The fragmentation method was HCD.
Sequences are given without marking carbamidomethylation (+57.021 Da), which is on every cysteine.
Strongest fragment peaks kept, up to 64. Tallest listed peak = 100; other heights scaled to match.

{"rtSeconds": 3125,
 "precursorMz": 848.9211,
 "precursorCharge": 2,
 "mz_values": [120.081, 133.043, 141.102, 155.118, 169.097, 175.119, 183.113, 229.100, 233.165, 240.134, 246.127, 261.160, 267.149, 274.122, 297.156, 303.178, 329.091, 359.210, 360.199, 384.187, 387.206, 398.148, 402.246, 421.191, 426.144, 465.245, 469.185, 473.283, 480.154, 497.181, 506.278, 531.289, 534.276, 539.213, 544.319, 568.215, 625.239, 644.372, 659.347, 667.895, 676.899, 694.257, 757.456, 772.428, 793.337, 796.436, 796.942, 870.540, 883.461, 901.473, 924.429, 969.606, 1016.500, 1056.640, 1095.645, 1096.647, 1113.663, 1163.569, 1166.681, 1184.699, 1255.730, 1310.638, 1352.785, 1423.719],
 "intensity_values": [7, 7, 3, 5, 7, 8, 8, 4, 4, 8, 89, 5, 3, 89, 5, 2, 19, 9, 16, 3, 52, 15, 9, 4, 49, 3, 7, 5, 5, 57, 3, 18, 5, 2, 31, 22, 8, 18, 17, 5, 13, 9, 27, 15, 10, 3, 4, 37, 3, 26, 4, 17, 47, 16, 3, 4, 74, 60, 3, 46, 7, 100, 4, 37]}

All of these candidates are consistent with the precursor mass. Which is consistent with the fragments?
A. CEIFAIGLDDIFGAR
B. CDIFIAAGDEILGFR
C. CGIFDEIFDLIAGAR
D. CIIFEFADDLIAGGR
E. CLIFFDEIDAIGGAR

Option E.

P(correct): 99%
Peak annotations: y12 at 1310.638 | b2 at 274.122 | a2 at 246.127 | y11 at 1163.569 | b3 at 387.206 | y10 at 1016.500 | y13 at 1423.719 | y6 at 544.319 | y9 at 901.473 | y7 at 659.347 | y4 at 360.199 | y8 at 772.428 | a3 at 359.210 | y1 at 175.119 | imm(F) at 120.081 | a1 at 133.043 | y5 at 473.283 | b4 at 534.276 | IF internal at 261.160 | IF-CO internal at 233.165 | a4 at 506.278 | y9-H2O at 883.461 | y3 at 303.178 | FFDE internal at 539.213